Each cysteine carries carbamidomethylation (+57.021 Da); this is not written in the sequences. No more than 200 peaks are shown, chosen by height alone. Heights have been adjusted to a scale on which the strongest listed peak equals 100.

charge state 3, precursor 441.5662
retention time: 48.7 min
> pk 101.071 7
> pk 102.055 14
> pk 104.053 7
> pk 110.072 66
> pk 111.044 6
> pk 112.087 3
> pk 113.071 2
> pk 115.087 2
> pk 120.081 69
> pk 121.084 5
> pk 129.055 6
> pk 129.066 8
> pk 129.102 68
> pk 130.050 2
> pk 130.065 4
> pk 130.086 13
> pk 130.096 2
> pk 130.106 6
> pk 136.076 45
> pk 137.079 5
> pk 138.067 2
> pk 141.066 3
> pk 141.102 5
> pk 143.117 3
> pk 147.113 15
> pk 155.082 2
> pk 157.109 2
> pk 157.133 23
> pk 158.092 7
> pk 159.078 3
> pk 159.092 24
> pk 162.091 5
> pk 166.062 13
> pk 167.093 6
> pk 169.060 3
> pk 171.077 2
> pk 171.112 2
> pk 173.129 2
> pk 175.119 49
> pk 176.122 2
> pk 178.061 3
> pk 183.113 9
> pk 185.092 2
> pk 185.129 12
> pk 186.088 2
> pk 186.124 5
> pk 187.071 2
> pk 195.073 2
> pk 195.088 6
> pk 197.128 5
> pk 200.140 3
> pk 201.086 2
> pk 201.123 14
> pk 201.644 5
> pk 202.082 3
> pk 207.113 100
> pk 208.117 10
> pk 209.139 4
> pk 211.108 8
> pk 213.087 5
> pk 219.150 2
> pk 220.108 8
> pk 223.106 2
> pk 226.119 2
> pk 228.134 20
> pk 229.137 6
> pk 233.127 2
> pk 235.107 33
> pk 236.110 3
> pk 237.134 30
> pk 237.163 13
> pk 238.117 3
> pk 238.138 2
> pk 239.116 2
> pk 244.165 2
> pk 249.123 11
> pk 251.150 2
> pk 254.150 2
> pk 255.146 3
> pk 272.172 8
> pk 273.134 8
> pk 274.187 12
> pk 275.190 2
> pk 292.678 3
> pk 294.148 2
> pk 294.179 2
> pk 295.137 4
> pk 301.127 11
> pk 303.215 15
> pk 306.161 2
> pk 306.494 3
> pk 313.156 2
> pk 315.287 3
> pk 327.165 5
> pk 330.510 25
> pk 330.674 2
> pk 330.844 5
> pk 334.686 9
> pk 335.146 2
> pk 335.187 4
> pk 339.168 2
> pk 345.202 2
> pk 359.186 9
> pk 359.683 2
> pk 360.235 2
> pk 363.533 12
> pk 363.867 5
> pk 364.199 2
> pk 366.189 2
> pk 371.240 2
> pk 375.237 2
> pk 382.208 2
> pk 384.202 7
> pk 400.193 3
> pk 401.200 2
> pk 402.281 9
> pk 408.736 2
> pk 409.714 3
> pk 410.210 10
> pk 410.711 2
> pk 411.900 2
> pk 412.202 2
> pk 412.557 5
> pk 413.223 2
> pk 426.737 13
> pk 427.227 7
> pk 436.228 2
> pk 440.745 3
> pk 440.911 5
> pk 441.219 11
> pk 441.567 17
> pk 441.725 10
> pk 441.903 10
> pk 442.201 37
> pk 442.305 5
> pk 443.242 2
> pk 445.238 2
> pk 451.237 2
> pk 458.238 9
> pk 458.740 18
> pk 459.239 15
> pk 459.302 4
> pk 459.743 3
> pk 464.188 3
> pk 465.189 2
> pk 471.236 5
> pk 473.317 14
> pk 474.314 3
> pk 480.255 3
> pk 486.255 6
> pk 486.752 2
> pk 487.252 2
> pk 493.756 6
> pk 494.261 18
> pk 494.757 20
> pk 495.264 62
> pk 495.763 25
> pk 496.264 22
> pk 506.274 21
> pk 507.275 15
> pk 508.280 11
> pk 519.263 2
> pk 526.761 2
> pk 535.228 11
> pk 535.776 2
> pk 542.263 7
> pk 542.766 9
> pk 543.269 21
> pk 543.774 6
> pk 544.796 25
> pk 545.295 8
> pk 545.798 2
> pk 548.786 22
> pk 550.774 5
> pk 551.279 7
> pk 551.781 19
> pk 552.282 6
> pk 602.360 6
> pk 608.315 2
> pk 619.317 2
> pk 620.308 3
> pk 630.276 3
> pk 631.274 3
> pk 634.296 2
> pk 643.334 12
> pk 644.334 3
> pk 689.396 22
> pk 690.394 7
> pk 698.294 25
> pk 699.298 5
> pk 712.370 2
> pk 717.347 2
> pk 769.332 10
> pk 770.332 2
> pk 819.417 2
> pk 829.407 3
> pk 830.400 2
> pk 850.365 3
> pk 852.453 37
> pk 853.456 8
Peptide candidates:
1) SFVHYSEAVKR (0.99)
Modifications: none
Elemental formula: C60H91N17O17
Precursor error: -0.8 ppm
Cleavages seen: 10 of 10
From protein: Saccharopine dehydrogenase NADP binding domain-containing protein (NEMVEDRAFT_v1g179729, A7RMC7)
Location: 228-238
Species: Nematostella vectensis
Precursor neutral mass: 1321.677 Da
Residues whose order the peaks leave open: none
Assignments: 207.113 = a2, 120.081 = imm. F, 110.072 = imm. H, 495.264 = y8^2+, 175.119 = y1, 136.076 = imm. Y, 852.453 = y7, 235.107 = b2, 237.134 = int(VH), 495.763 = y8^2+ M+1, 544.796 = y9^2+, 330.510 = y8^3+, 496.264 = y8^2+ M+2, 689.396 = y6, 441.567 = p^3+, 303.215 = y2, 473.317 = y4, 102.055 = imm. E, 237.163 = y4^2+, 426.737 = y7^2+, 363.533 = y9^3+, 301.127 = int(HY), 208.117 = a2 M+1, 441.903 = p^3+ M+1, 402.281 = y3, 545.295 = y9^2+ M+1, 273.134 = int(HY-CO), 853.456 = y7 M+1, 158.092 = y1-NH3, 384.202 = int(FVH), 690.394 = y6 M+1, 602.360 = y5, 486.255 = y8-H2O^2+, 363.867 = y9^3+ M+1, 412.557 = y10^3+, 137.079 = imm. Y M+1, 471.236 = b4, 121.084 = imm. F M+1, 330.844 = y8^3+ M+1, 201.644 = y3^2+, 209.139 = int(VH-CO), 236.110 = b2 M+1, 143.117 = int(AV-CO), 112.087 = imm. R-NH3, 850.365 = b7, 292.678 = y5-H2O^2+, 238.138 = int(VH) M+1, 486.752 = y8-H2O^2+ M+1, 176.122 = y1 M+1, 634.296 = b5, 443.242 = a4, 345.202 = y6^2+, 545.798 = y9^2+ M+2, 487.252 = y8-H2O^2+ M+2, 201.086 = int(EA), 157.109 = y1-H2O, 364.199 = y9^3+ M+2, 171.112 = int(AV)

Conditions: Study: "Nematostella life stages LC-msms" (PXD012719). The analysed material came from Nematostella vectensis. Digestion protease: trypsin. Setup: Q Exactive, HCD.